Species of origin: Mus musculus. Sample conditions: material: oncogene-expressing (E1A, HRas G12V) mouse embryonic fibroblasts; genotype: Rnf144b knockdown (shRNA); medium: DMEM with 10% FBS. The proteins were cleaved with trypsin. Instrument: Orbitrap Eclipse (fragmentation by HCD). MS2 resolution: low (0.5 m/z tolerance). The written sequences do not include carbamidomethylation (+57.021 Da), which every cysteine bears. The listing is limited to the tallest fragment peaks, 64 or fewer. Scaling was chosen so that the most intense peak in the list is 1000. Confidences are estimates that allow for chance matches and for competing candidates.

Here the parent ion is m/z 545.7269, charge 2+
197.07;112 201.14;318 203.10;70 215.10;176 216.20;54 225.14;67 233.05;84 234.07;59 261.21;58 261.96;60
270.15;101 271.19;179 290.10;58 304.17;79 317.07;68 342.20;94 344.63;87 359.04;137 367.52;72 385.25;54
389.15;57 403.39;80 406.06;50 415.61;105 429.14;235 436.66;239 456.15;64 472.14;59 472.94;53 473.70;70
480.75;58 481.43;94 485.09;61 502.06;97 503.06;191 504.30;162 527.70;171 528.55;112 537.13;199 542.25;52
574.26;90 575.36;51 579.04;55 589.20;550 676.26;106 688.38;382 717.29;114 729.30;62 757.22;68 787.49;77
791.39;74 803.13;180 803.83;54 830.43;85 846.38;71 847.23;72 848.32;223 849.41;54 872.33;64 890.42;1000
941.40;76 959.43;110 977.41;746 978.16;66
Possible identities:
1. LSSDVCSAHD	almost certain
Mods: only the fixed ones | Calculated monoisotopic mass: 1089.4397 Da | Precursor error: -0.4 ppm | Matched intensity: 50% | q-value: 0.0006 | From protein: Cation-independent mannose-6-phosphate receptor (Igf2r, Q07113) | Position in protein: 1258-1267 | Species: Mus musculus | Observed mass: 1089.439 Da | Peptide ends: one end was not made by the enzyme
Peak assignments: [(201.14, "b2"), (270.15, "b3-H2O"), (271.19, "y2"), (342.20, "y3"), (344.63, "y6++"), (385.25, "b4-H2O"), (403.39, "b4"), (429.14, "y4"), (502.06, "b5"), (589.20, "y5"), (688.38, "y6"), (803.13, "y7"), (872.33, "y8-H2O"), (890.42, "y8"), (959.43, "y9-H2O"), (977.41, "y9")]